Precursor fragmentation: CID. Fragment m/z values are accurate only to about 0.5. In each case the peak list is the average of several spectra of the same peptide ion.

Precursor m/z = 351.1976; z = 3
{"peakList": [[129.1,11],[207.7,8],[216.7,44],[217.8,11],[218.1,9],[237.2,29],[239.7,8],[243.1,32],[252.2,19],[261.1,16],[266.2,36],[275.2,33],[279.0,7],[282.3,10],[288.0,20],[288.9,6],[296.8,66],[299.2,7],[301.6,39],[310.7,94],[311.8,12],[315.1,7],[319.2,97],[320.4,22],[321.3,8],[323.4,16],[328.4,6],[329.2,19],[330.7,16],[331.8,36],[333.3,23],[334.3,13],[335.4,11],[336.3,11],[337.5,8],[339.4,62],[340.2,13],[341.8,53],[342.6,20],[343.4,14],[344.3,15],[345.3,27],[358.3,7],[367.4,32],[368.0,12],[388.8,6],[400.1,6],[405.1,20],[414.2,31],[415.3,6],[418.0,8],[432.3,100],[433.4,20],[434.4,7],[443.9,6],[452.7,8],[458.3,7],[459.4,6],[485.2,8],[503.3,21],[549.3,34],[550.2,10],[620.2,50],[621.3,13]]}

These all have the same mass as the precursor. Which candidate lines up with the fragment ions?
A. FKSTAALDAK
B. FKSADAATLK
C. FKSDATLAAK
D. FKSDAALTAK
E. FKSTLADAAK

D = FKSDAALTAK.

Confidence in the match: very high
Peak identities: y2 at 218.1, y3 at 319.2, y4 at 432.3, y4^2 at 216.7, y5 at 503.3, y5^2 at 252.2, y8^2 at 388.8, b4^2 at 239.7, b5 at 549.3, b5^2 at 275.2, b6^2 at 310.7, b7^2 at 367.4, b8^2 at 418.0, y1-H2O at 129.1, y9-H2O^2 at 443.9, b7-H2O^2 at 358.3, y4 13C at 433.4, b5 13C at 550.2